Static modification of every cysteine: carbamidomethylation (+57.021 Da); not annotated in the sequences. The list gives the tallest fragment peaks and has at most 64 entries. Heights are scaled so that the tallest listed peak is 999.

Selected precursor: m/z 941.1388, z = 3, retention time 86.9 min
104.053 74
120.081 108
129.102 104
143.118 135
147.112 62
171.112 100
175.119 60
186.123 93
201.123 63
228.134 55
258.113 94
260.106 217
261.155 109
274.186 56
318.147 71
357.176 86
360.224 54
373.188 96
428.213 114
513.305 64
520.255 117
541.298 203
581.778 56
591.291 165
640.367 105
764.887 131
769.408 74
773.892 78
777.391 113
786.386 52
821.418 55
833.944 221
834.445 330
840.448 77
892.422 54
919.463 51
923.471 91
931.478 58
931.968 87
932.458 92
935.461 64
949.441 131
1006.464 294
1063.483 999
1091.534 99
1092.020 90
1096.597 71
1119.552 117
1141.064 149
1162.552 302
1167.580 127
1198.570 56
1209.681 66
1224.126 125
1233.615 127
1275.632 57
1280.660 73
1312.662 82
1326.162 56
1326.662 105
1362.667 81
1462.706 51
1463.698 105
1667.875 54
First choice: AVGEAIVEATKN[Deamidated]GAFSLVGGGDSVACVNK (90%)
Elemental formula: C120H197N33O43S
Mass error: -0.6 ppm
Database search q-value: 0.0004
Observed mass: 2820.395 Da
Fragment assignments: 147.112 [y1]; 261.155 [y2]; 360.224 [y3]; 520.255 [y4]; 591.291 [y5]; 777.391 [y7]; 892.422 [y8]; 949.441 [y9]; 1006.464 [y10]; 1063.483 [y11]; 1162.552 [y12]; 581.778 [y12++]; 1275.632 [y13]; 1362.667 [y14]; 1091.534 [y22++]; 1141.064 [y23++]; 1326.162 [y27++]; 171.112 [b2]; 228.134 [b3]; 357.176 [b4]; 428.213 [b5]; 541.298 [b6]; 640.367 [b7]; 769.408 [b8]; 840.448 [b9]; 1312.662 [b14]; 773.892 [b16++]; 129.102 [y1-H2O]; 932.458 [y19-NH3++]; 1224.126 [y25-H2O++]; 1167.580 [b12-NH3]; 764.887 [b16-H2O++]; 821.418 [b17-H2O++]; 143.118 [a2]; 513.305 [a6]; 935.461 [prec-NH3+++]; 201.123 [int. SL]; 260.106 [int. CV]; 120.081 [F immonium]; 1326.662 [y27++ isotope]

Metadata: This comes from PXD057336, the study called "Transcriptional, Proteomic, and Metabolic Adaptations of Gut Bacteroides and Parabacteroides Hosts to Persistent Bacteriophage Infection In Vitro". Cleaved with trypsin. Instrument: Orbitrap Exploris 480 (fragmentation by HCD).